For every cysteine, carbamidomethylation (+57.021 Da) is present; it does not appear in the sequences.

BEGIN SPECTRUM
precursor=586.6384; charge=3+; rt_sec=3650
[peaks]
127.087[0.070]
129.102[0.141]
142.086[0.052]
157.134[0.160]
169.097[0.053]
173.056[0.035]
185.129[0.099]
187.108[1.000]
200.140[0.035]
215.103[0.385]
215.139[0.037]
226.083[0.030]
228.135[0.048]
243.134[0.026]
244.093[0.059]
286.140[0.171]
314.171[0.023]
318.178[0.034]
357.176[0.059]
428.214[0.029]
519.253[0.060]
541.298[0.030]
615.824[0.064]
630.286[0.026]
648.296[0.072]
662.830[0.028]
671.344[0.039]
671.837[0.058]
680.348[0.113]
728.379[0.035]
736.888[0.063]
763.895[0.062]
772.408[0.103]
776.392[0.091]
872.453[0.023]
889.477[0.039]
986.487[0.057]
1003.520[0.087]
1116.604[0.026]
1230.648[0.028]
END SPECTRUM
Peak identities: 318.178 -> y3 +KGN | 519.253 -> y5 +SN | 648.296 -> y6 +E | 776.392 -> y7 +K | 889.477 -> y8 +L | 1003.520 -> y9 +N | 1116.604 -> y10 +L | 1230.648 -> y11 +N | 615.824 -> y11(2+) | 680.348 -> y12(2+) +E | 736.888 -> y13(2+) +L | 772.408 -> y14(2+) +A | 215.103 -> b2 +DV | 286.140 -> b3 +A | 173.056 -> y2-NH3 | 630.286 -> y6-H2O | 872.453 -> y8-NH3 | 986.487 -> y9-NH3 | 671.344 -> y12-H2O(2+) | 671.837 -> y12-NH3(2+) | 728.379 -> y13-NH3(2+) | 763.895 -> y14-NH3(2+) | 187.108 -> a2 | 157.134 -> AL-CO internal | 185.129 -> AL internal | 200.140 -> NL-CO internal | 215.139 -> LE-CO internal | 226.083 -> EN-H2O internal | 228.135 -> NL internal | 243.134 -> LE internal | 244.093 -> EN internal | 314.171 -> ALE internal | 357.176 -> LEN internal | 428.214 -> ALEN internal
Peptide: DVALENLNLKESNKGN (99%)
Mods: none | Elemental formula: C73H124N22O28 | Precursor error: -1.2 ppm | Share of listed intensity explained: 90%

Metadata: The digesting enzyme was Asp-N. Precursors were fragmented using HCD; instrument: Orbitrap Exploris 480.